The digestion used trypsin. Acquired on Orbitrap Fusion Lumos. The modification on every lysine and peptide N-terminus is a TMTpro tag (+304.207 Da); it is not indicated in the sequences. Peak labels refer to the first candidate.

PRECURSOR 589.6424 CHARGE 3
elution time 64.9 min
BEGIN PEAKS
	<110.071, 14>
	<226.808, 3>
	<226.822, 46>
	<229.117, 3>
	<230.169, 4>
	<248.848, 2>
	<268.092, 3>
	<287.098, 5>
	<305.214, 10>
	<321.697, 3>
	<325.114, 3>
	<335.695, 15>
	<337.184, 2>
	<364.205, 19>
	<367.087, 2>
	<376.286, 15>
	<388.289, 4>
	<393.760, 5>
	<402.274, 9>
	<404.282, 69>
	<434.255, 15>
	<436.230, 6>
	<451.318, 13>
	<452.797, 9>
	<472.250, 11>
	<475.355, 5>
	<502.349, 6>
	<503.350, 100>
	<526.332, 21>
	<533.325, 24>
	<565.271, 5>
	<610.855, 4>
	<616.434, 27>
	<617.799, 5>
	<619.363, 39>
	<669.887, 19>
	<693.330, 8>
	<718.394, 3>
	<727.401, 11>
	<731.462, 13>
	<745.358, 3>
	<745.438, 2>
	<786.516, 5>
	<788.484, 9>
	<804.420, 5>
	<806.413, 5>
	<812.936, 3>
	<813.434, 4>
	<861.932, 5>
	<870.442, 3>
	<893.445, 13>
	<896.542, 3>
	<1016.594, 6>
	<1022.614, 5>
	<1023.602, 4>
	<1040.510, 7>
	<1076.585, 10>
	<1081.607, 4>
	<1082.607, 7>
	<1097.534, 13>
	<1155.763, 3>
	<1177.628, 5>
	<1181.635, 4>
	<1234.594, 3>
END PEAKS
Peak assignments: 436.230 = y3, 565.271 = y4, 693.330 = y5, 806.413 = y6, 893.445 = y7, 1040.510 = y8, 1097.534 = y9, 1234.594 = y10, 617.799 = y10^2, 434.255 = b1, 533.325 = b2, 335.695 = b3^2, 727.401 = b4, 364.205 = b4^2, 472.250 = b6-18^2, 110.071 = imm(H), 305.214 = whole tag
Candidate sequences:
- EVHGFSIQEW[Trp->Kynurenin]AR (fairly high, 85%)
PTMs: oxidation to kynurenine on W10
Mass error: -1.0 ppm
Intensity explained: 26%
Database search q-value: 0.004
Source protein: Uncharacterized protein (Bd3304, Q6MI66)
Protein positions: 141-152
Precursor neutral mass: 1765.905 Da